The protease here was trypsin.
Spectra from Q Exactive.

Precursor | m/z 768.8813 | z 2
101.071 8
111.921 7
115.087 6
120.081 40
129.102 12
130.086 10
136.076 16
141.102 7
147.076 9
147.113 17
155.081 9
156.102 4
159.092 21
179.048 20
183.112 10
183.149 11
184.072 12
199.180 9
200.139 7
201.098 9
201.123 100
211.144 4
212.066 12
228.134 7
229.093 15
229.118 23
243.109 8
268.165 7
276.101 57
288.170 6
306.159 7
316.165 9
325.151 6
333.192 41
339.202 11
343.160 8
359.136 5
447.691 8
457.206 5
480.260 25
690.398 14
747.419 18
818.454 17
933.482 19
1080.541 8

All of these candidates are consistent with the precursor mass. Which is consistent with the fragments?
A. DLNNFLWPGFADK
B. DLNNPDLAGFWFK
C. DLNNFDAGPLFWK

Answer: C
Count the b and y ions that match: 6 for A, 6 for B and 11 for C.

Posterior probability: 99%
Ions assigned: 147.113 (y1), 333.192 (y2), 480.260 (y3), 690.398 (y5), 747.419 (y6), 818.454 (y7), 933.482 (y8), 1080.541 (y9), 229.118 (b2), 343.160 (b3), 457.206 (b4), 129.102 (y1-H2O), 130.086 (y1-NH3), 316.165 (y2-NH3), 325.151 (b3-H2O), 201.123 (a2), 155.081 (int. GP), 183.149 (int. PL-CO), 200.139 (int. LN-CO), 201.098 (int. NN-CO), 211.144 (int. PL), 228.134 (int. LN), 229.093 (int. NN), 268.165 (int. GPL), 339.202 (int. AGPL), 120.081 (imm F), 159.092 (imm W)